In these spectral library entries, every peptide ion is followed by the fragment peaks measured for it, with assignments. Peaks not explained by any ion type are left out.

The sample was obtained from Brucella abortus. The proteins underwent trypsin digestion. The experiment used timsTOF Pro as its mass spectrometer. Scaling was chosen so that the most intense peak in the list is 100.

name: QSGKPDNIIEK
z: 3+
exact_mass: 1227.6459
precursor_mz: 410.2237
mzs: [258.146,276.154,327.133,383.209,384.188,389.240,502.325,553.302,595.284,596.277,709.323,710.307,731.389,811.423,823.397,828.450]
intensities: [21.5,28.8,100.0,49.7,28.4,52.4,33.3,27.1,14.9,45.7,22.8,41.2,21.9,27.3,71.6,99.4]
annotation: ["y2-H2O","y2","PDN internal","b4-H2O","b4-NH3","y3","y4","PDNII internal","b6-H2O","b6-NH3","b7-H2O","b7-NH3","y6","y7-NH3","b8-NH3","y7"]
How sure: confident, 99%